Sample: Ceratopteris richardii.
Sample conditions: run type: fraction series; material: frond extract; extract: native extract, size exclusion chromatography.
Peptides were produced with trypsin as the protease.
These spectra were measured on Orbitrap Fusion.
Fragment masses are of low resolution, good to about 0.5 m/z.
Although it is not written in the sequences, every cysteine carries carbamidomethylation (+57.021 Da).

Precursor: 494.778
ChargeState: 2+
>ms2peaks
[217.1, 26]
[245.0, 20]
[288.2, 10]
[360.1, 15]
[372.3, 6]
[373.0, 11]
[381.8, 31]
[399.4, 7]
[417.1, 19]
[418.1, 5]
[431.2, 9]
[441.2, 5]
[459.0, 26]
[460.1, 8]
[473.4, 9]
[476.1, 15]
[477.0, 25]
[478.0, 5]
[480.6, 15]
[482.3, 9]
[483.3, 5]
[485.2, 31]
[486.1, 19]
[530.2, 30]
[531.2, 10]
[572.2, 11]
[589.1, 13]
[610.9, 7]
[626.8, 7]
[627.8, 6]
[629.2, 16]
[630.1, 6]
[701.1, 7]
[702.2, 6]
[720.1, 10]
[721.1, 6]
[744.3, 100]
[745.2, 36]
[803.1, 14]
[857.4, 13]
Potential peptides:
* MLDVLELR (confidence 0.99)
Modified residues: none
Theoretical neutral mass: 987.5423 Da
Cleavages seen: 6 of 7
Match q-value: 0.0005
Observed mass: 987.541 Da
Order not fixed by the main ion series: L7-R8
Marked peaks:
- 217.1: a2+
- 245.0: b2+
- 288.2: y2+
- 360.1: b3+
- 417.1: y3+
- 418.1: y3+ isotope
- 441.2: b4-H2O+
- 459.0: b4+
- 460.1: b4+ isotope
- 530.2: y4+
- 531.2: y4+ isotope
- 572.2: b5+
- 629.2: y5+
- 630.1: y5+ isotope
- 701.1: b6+
- 744.3: y6+
- 745.2: y6+ isotope
- 857.4: y7+